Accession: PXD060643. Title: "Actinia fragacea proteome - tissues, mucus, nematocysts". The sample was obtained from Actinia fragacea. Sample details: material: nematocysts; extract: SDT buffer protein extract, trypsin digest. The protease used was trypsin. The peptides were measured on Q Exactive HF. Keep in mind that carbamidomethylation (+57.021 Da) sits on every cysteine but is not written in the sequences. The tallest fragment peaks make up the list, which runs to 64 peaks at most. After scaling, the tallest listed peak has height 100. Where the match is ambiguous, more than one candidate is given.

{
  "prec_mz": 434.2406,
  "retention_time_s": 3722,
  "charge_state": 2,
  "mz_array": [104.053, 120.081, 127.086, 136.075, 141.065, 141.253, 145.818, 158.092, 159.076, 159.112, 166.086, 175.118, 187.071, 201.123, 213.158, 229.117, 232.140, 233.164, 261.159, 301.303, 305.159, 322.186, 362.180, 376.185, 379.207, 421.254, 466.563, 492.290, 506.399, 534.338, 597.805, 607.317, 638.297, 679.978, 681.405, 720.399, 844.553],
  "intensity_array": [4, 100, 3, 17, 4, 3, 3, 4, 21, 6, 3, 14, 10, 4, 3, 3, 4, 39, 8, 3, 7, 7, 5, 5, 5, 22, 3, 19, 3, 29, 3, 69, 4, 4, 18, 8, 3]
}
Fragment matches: 175.118 = y1+ +R; 232.140 = y2+ +G; 379.207 = y3+ +F; 492.290 = y4+ +I; 607.317 = y5+ +D; 720.399 = y6+ +I; 261.159 = b2+ +FI; 376.185 = b3+ +D; 158.092 = y1-NH3+; 362.180 = y3-NH3+; 233.164 = a2+; 201.123 = internal ID-CO; 229.117 = internal ID; 120.081 = immonium F
Suggested sequence: FIDIFGR
Confidence in the match: confident
Molecular formula: C42H62N10O10
Mass error: +1.9 ppm
Matched intensity: 61%
Protein: choline-phosphate cytidylyltransferase (LOC116292012, A0A6P8HFC0)
Position in protein: 275-281
Observed mass: 866.467 Da
Residues whose order the peaks leave open: none